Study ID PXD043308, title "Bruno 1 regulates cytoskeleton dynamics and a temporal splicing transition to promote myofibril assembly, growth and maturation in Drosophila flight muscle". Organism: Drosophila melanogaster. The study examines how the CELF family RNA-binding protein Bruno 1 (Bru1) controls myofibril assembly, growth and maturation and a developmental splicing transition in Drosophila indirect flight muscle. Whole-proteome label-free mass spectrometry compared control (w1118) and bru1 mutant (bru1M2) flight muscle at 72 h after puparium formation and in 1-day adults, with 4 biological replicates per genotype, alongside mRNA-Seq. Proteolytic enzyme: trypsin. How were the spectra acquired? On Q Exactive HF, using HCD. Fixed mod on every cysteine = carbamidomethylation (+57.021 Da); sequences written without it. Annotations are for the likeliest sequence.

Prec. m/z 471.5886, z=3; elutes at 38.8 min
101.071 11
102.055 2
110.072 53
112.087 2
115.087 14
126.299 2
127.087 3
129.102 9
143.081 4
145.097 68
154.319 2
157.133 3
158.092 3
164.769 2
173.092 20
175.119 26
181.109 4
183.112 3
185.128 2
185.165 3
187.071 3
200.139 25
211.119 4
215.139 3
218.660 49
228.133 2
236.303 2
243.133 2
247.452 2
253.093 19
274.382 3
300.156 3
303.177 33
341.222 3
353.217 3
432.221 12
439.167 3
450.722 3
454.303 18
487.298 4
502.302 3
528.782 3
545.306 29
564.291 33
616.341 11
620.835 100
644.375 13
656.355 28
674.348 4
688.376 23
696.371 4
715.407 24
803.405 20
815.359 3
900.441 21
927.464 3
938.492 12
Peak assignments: y1 +R at 175.119; y2 +Q at 303.177; y3 +E at 432.221; y4 +L at 545.306; y5 +E at 674.348; y7 +PE at 900.441; y7²⁺ at 450.722; y8²⁺ +R at 528.782; y9²⁺ +A at 564.291; y10²⁺ +L at 620.835; y11²⁺ +A at 656.355; b2 +TA at 173.092; y1-NH3 at 158.092; a2 at 145.097; internal AL-CO at 157.133; internal AL at 185.128; internal EL-CO at 215.139; internal EL at 243.133; immonium Q at 101.071; immonium E at 102.055; immonium R-NH3 at 112.087
First choice: TALARPEELEQR
How sure: 99%
Mods: none | Chemical formula: C59H101N19O21 | Source protein: NADH dehydrogenase [ubiquinone] iron-sulfur protein 4, mitochondrial (ND-18, Q9VWI0) | Measured neutral mass: 1411.744 Da